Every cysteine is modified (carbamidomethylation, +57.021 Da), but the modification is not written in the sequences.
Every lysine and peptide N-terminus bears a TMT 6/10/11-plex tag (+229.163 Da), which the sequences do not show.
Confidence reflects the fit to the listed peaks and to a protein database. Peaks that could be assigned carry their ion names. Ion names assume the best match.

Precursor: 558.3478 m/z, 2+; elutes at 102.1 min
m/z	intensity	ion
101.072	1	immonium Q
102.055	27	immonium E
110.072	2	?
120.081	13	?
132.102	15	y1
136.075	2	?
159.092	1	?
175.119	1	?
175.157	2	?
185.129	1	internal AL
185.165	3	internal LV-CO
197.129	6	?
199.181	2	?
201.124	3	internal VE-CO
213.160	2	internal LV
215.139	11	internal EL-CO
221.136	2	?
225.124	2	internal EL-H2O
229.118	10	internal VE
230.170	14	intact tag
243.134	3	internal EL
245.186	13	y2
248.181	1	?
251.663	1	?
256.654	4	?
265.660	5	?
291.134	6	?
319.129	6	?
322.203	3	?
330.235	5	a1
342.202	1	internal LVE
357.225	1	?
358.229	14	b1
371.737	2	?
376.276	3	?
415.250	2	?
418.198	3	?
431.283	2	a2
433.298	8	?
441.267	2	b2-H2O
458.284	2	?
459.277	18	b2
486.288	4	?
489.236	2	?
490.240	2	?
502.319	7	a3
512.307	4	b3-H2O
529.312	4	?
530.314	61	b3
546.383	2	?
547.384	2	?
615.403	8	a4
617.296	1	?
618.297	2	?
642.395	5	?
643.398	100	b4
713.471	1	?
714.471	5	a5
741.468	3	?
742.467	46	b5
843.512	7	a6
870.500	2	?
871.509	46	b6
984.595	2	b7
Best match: QTALVELL [0.99]
Mods: only the fixed ones; Molecular formula: C48[13C]4H91N10[15N]O15; Calculated monoisotopic mass: 1114.6801 Da; Error: +0.9 ppm; Backbone bonds with an ion: 7 of 7; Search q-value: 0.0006; Source protein: Albumin (ALB, P02769); Protein positions: 549-556; Organism: Bos taurus; Precursor neutral mass: 1114.681 Da; Order taken from the database: none

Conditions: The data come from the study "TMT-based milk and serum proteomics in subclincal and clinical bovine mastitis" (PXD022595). Taxon: Bos taurus. Sample conditions: material: serum. The proteins had been digested by trypsin. What were the spectra measured on? Q Exactive.